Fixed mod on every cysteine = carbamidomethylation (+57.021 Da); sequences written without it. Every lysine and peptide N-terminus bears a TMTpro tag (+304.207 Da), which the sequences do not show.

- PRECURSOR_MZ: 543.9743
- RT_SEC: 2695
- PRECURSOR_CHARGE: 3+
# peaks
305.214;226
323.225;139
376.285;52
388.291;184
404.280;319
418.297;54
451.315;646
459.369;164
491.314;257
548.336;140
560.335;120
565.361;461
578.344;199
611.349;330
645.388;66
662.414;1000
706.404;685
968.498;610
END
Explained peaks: 451.32 [y1 +K], 565.36 [y2 +N], 662.41 [y3 +P], 404.28 [b1 +V], 491.31 [b2 +S], 578.34 [b3 +S], 706.40 [b4 +Q], 968.50 [b6 +FD], 548.34 [y2-NH3], 645.39 [y3-NH3], 560.34 [b3-H2O], 376.29 [a1], 305.21 [cleaved tag]
Leading candidate: VSSQFDPNK (0.99)
Chemical formula: C60[13C]14H118N14[15N]4O22; Error: -0.5 ppm; Bonds covered: 7 of 8; From protein: Exosome complex component 10 (EXOSC10, Q01780); Precursor neutral mass: 1628.901 Da; Order not fixed by the main ion series: F5-D6

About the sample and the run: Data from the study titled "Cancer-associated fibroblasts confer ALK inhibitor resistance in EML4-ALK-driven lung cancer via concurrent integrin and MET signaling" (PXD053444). Sample origin: Homo sapiens. The study asks how cancer-associated fibroblasts make EML4-ALK-driven non-small cell lung cancer cells resistant to ALK kinase inhibitors. Cell-type-specific labelling with amino acid precursors (CTAP) was combined with TMTpro 16-plex expression proteomics to compare cancer cells in monoculture and in coculture with fibroblasts, treated with vehicle (DMSO) or an ALK inhibitor, with 4 replicates each. All runs here are high-pH fractions of one multiplexed pool. Sample details: run type: fraction series; extract: whole proteome (no phospho-enrichment); tmt channels: vehicle (DMSO) or ALK inhibitor (AL1), monoculture or coculture with fibroblasts, 4 replicates each; fraction: 16. Enzyme: trypsin. Spectrometer: Q Exactive.